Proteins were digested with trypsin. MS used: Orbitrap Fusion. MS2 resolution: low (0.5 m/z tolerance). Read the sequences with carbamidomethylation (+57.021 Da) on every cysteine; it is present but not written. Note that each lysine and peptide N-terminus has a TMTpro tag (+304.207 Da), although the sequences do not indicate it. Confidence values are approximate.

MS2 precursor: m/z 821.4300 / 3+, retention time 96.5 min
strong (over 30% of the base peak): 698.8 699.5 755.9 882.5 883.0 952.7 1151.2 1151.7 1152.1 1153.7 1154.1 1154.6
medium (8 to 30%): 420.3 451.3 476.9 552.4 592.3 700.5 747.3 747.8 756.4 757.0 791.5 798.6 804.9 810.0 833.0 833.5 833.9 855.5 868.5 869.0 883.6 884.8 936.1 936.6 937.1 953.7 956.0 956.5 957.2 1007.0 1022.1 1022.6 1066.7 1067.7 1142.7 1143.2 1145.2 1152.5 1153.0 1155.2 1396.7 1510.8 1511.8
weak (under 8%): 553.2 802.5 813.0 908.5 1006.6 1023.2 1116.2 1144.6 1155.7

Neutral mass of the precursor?
The m/z less the proton mass (1.00728), all multiplied by 3, is 2461.268 Da.

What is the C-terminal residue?
Lysine, K.

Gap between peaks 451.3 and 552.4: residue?
It works out to 101.1, which fits threonine (T) (residue mass 101.0).

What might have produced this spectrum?
DGDRFWWENPGVFTK (secure)

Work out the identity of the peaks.
  420.3 b1
  451.3 y1
  476.9 y6^2
  552.4 y2
  592.3 b3
  698.8 b8^2
  699.5 y3
  700.5 y3+i
  747.3 b9-NH3^2 or b9-H2O^2
  755.9 b9^2
  798.6 y4
  833.0 b11^2
  855.5 y5
  882.5 b12^2
  936.1 y12^2
  952.7 y6
  953.7 y6+i
  956.0 b13^2
  1006.6 b14^2
  1022.1 y14^2
  1066.7 y7
  1067.7 y7+i
  1396.7 b8
  1510.8 b9
  1511.8 b9+i

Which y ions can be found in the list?
y1, y2, y3, y4, y5, y6, y7, y12 and y14.

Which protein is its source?
Lactoperoxidase (LPO, F7BAC5), residues 641 to 655.

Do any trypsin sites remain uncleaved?
Yes: after R4 (1 in all).

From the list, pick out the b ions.
b1, b3, b8, b9, b11, b12, b13 and b14.